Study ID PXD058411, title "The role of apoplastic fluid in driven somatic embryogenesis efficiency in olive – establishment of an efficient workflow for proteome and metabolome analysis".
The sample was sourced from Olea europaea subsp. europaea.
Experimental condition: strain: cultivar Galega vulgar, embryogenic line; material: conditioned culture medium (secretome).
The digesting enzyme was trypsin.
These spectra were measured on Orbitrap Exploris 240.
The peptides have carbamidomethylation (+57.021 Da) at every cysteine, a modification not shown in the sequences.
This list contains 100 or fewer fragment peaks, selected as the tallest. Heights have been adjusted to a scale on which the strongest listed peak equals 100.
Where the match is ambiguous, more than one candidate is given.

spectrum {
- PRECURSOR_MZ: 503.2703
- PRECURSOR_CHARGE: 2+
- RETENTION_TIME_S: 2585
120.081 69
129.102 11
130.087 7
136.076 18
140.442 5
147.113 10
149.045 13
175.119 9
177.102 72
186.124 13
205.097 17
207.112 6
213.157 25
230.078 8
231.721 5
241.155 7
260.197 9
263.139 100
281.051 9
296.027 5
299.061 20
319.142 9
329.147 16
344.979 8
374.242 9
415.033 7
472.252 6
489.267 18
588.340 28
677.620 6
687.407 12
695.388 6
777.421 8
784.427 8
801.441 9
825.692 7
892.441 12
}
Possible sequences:
- GFNVVDNIK, secure, 99%
Mods: none | Matched intensity: 51% | Backbone bonds with an ion: 7 of 8 | Precursor neutral mass: 1004.526 Da | Order taken from the database: G1-F2
Explained peaks: 147.11 = y1; 260.20 = y2; 374.24 = y3; 489.27 = y4; 588.34 = y5; 687.41 = y6; 801.44 = y7; 205.10 = b2; 319.14 = b3; 129.10 = y1-H2O; 130.09 = y1-NH3; 784.43 = y7-NH3; 177.10 = a2; 230.08 = internal DN; 329.15 = internal VDN; 120.08 = F immonium